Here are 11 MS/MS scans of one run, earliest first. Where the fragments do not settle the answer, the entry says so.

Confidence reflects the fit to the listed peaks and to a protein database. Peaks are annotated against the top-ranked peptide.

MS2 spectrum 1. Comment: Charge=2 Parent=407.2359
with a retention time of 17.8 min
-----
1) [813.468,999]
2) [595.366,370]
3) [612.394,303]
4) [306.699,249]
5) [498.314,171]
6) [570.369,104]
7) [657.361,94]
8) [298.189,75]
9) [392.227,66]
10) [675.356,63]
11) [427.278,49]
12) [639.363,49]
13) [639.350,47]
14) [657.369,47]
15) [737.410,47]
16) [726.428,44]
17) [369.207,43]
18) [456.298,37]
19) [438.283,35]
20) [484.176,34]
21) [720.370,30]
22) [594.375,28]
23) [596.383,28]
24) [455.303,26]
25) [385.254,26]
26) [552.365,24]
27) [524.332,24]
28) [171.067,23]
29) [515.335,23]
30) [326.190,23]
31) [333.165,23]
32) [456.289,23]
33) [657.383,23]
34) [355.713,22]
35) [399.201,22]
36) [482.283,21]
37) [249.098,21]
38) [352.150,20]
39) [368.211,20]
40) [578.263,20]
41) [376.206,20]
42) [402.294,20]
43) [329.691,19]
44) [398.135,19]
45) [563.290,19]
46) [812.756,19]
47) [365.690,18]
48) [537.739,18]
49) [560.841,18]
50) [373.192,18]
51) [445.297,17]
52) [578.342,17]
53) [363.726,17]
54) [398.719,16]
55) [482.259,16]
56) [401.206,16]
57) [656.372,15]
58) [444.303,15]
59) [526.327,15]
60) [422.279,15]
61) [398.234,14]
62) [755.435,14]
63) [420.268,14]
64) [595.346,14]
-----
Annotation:
y3 444.30
y4 515.34
y5 612.39
y5++ 306.70
y6 726.43
y6++ 363.73
b6 639.36
y3-NH3 427.28
y4-NH3 498.31
y5-NH3 595.37
y5-NH3++ 298.19
parent-H2O++ 398.23
parent-NH3++ 398.72
parent 813.47
int PALR 438.28
Match: SNPALRR
P(correct): 0.99

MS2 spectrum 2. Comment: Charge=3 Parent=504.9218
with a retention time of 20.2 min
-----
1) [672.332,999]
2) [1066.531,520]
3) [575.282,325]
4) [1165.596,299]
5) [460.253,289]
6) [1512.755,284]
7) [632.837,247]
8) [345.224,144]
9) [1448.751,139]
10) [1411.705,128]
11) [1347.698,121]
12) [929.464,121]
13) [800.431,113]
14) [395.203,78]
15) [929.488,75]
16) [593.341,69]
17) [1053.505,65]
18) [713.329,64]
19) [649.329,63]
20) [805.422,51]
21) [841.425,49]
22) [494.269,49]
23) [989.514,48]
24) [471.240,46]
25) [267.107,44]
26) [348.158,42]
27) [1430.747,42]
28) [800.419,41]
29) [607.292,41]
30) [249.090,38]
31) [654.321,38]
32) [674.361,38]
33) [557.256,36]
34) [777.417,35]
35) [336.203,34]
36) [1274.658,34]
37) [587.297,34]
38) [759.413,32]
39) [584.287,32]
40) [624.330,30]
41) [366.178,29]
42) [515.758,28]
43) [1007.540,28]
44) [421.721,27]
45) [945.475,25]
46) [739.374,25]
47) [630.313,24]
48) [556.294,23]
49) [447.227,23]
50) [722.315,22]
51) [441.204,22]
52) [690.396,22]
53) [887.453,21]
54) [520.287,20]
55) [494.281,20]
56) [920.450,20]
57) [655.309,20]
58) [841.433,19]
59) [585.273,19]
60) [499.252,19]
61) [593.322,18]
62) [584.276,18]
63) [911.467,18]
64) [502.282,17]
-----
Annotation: none made
Match: no reliable match

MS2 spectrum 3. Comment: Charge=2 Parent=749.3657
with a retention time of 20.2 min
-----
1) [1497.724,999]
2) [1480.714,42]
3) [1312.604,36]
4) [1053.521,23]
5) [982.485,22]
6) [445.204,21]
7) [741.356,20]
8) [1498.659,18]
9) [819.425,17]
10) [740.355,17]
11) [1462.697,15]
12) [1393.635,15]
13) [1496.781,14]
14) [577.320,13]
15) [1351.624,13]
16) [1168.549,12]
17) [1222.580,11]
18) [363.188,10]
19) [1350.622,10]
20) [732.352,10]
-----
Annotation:
y3 363.19
y5 577.32
y7 819.43
y8 982.49
y9 1053.52
y10 1168.55
y12 1312.60
b5 445.20
b12 1222.58
b13 1351.62
parent-H2O++ 740.36
parent 1497.72
Match: GKGSDAYNQTLSEK
P(correct): 0.90

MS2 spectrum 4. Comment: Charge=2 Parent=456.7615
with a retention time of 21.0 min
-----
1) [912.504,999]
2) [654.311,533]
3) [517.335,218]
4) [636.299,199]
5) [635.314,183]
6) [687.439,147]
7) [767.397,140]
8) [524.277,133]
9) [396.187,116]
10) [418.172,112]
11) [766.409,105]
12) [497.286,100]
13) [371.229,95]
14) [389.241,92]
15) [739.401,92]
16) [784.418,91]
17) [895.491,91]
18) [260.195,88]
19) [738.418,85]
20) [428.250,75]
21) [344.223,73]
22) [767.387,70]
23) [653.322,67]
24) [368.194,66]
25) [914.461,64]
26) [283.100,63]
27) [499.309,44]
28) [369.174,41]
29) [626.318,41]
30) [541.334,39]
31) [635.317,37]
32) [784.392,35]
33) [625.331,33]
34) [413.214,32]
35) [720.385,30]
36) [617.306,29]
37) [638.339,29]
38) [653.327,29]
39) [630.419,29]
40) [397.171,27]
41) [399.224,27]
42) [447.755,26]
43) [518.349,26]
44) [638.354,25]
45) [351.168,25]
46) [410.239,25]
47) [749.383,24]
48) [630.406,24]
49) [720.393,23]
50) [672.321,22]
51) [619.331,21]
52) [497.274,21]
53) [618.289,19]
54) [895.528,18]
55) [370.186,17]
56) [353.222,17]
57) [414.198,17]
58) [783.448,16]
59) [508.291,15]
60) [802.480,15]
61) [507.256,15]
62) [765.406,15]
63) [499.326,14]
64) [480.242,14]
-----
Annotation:
y2 260.20
y3 389.24
y4 517.34
y5 630.42
y6 687.44
y6++ 344.22
b3 283.10
b4 396.19
b5 524.28
b6 653.33
b7 766.41
y3-H2O 371.23
y4-H2O 499.33
b5-NH3 507.26
b6-H2O 635.31
b6-NH3 636.30
b7-NH3 749.38
a4 368.19
a6 625.33
a7 738.42
parent-H2O++ 447.76
int GLKE 428.25
Match: QD[Dehydrated]GLKELK
P(correct): 0.85

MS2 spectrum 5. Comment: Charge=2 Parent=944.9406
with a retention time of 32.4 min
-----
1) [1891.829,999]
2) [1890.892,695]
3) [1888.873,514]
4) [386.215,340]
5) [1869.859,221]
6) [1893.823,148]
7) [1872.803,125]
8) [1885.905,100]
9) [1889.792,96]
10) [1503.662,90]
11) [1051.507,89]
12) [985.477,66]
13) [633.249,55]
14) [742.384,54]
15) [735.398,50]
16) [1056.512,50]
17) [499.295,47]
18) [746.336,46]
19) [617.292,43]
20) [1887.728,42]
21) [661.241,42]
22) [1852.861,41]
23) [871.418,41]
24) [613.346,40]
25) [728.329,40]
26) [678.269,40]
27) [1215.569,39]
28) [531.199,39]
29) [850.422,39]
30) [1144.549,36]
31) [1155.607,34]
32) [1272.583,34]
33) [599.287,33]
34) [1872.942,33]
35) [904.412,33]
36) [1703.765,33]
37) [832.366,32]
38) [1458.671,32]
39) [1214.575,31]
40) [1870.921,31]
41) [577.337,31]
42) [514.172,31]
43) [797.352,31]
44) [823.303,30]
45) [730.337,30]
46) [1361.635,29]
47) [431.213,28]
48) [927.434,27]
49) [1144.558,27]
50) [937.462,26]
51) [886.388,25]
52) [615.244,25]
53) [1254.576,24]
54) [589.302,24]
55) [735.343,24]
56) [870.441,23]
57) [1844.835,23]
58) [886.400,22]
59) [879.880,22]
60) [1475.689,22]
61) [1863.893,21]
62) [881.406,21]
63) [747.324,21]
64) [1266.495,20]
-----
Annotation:
y3 386.22
y4 499.30
y5 613.35
y6 742.38
y7 871.42
y8 985.48
y9 1056.51
y11 1272.58
y12 1458.67
b4 431.21
b5 617.29
b6 746.34
b8 904.41
b13 1503.66
y11-H2O 1254.58
y15-NH3++ 879.88
b5-H2O 599.29
b6-H2O 728.33
b8-H2O 886.40
a5 589.30
parent 1888.87
Match: ISETWESANQ[Deamidated]ENIPNR
P(correct): 0.65
Other possibilities: ISETWESAN[Deamidated]QENIPNR, 0.30
Too few site-determining ions to place the modification firmly.

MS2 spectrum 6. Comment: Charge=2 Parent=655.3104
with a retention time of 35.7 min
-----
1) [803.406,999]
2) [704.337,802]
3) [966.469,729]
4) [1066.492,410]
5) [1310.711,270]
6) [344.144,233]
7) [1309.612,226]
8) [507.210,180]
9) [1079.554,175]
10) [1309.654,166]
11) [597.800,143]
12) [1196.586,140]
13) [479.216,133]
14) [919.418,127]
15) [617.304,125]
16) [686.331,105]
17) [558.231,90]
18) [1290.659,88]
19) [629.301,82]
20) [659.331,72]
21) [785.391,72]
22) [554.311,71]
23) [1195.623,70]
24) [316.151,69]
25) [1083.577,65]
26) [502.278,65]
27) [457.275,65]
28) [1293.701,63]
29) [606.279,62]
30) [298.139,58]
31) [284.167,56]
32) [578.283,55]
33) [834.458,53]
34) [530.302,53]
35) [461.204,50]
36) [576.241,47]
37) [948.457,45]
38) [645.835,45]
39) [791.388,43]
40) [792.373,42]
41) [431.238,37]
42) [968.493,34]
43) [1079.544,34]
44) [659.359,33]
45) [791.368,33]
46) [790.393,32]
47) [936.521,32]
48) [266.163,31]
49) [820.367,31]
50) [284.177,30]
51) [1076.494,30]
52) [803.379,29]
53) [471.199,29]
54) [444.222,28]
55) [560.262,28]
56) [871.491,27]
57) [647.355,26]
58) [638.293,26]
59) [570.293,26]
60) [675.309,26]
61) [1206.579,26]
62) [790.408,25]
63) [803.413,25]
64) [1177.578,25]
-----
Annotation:
y3 431.24
y4 502.28
y5 617.30
y6 704.34
y7 803.41
y8 966.47
y9 1079.55
y10++ 597.80
b3 344.14
b4 507.21
b5 606.28
y2-H2O 266.16
y6-H2O 686.33
y7-H2O 785.39
y8-H2O 948.46
a3 316.15
a4 479.22
a5 578.28
parent 1309.61
int DAFH 471.20
Match: [Formyl]-SDLYVSDAFHK
P(correct): 0.75
Other possibilities: S[Formyl]DLYVSDAFHK, 0.15
Too few site-determining ions to place the modification firmly.

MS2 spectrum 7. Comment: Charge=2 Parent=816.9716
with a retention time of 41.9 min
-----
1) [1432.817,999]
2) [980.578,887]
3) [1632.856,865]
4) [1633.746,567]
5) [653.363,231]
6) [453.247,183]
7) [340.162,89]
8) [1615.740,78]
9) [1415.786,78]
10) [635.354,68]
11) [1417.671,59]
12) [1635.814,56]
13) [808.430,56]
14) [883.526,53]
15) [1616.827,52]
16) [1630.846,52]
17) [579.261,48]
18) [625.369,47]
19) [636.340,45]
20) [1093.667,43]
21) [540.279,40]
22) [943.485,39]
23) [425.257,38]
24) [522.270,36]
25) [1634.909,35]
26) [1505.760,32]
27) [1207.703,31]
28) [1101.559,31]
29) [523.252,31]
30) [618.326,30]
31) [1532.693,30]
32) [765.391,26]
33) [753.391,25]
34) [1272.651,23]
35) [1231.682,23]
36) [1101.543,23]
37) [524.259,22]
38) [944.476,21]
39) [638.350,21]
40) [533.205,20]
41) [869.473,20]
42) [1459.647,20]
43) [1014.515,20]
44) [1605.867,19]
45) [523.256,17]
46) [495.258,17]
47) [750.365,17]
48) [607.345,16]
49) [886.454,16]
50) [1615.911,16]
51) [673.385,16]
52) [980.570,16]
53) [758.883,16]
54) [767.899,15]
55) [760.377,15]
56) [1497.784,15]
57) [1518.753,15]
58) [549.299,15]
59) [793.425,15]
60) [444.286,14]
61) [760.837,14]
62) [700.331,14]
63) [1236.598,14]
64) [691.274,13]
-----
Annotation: none made
Match: not identified

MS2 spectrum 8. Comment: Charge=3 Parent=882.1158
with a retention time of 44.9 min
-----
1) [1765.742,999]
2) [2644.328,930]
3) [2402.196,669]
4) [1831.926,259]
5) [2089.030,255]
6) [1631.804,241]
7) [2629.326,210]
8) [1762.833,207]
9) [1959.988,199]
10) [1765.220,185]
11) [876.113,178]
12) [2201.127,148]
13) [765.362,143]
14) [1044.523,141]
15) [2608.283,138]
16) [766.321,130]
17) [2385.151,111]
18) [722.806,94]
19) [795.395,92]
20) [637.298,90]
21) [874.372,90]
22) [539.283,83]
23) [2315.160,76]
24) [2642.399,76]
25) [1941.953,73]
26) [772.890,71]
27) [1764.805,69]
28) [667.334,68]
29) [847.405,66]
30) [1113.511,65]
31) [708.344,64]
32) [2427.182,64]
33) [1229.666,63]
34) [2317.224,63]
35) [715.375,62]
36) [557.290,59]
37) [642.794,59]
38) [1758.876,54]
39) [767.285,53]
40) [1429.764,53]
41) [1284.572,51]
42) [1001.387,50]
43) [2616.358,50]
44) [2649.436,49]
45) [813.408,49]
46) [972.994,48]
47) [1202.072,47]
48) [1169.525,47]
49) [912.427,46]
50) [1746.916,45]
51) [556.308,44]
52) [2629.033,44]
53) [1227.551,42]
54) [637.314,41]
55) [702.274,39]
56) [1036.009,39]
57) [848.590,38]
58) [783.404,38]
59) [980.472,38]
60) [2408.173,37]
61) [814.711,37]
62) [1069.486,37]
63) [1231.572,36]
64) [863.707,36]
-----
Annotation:
y11 1229.67
y13++ 715.38
y14++ 772.89
y15 1631.80
y17 1831.93
y18 1959.99
y19++ 1044.52
y20 2201.13
y21 2315.16
y22 2402.20
b5 557.29
b7 813.41
b22 2427.18
y18-H2O 1941.95
y19-NH3++ 1036.01
y22-NH3 2385.15
b5-H2O 539.28
b7-H2O 795.40
parent-H2O+++ 876.11
parent 2644.33
Match: Q[Deamidated]ISNLQQSISDAEQRGENALKDAK
P(correct): 0.35
Other possibilities: QISNLQQSISDAEQRGENALKDAK with an M+1 precursor, 0.25; QISN[Deamidated]LQQSISDAEQRGENALKDAK, 0.25

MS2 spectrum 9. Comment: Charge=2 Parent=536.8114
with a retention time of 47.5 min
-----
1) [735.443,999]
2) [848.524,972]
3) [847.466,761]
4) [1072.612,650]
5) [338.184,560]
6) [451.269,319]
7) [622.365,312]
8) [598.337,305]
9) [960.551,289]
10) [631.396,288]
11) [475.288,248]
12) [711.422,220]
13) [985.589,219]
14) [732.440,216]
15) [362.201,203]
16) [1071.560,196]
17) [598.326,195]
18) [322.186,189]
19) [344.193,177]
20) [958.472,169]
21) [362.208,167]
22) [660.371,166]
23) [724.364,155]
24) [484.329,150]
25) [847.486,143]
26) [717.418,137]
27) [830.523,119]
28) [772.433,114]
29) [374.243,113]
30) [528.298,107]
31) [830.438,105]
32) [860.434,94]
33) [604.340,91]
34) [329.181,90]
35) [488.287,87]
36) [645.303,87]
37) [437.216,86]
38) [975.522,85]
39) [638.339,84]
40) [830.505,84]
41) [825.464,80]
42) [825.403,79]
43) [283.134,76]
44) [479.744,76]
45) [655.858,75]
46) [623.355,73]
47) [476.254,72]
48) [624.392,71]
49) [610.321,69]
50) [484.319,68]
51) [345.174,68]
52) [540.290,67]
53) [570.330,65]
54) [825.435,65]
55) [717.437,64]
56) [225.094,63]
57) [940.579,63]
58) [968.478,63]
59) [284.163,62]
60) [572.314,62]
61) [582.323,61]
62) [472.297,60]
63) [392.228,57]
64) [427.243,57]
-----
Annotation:
y3 362.20
y4 475.29
y5 622.37
y6 735.44
y7 848.52
y8 985.59
b3 338.18
b4 451.27
b5 598.34
b6 711.42
b7 825.46
y3-H2O 344.19
y3-NH3 345.17
y5-H2O 604.34
y6-H2O 717.44
y7-H2O 830.51
parent-NH3++ 528.30
parent 1072.61
int LNT 329.18
int ILF 374.24
int FLNT 476.25
int LFLN 488.29
Match: SHILFLNTK
P(correct): 0.99

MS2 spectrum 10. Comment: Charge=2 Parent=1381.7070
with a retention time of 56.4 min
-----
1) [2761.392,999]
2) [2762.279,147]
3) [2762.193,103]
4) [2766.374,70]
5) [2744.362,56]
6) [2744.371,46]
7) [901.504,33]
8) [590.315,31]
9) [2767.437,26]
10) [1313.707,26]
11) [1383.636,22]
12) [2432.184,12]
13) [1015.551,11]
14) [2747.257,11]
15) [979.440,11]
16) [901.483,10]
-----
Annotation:
y5 590.32
y8 901.50
y9 1015.55
y12 1313.71
b9 979.44
parent 2761.39
Match: TEYGAIQSELENLGIQNPTIQEVSK with an M+1 precursor
P(correct): 0.55

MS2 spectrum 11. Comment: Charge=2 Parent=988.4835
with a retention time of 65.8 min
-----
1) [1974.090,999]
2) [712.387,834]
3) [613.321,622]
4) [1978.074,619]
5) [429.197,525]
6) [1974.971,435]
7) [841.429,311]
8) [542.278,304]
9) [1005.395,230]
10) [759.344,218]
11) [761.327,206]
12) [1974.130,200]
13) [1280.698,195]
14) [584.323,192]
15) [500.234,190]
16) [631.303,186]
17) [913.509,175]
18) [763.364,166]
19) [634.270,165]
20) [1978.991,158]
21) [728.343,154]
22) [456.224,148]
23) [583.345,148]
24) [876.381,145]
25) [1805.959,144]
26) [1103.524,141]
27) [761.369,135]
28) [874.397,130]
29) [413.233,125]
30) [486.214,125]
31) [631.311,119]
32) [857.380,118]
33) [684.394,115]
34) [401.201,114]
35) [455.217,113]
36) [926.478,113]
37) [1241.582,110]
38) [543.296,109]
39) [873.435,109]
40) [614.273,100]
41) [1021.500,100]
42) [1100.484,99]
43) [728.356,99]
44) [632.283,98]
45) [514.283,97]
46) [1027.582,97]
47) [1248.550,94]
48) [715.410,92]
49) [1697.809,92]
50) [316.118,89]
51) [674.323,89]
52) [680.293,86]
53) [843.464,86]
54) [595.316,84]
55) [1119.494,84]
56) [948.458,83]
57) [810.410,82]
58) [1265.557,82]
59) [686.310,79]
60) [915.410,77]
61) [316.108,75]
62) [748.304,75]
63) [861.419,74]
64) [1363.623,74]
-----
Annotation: none made
Match: no confident match

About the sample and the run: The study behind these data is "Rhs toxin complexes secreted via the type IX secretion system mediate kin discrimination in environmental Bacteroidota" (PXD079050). The material is from Chryseobacterium nematophagum. Experimental condition: material: culture supernatant (secreted proteins); time: overnight culture; extract: TCA precipitation. Protein digestion was performed with trypsin. Spectra from timsTOF HT.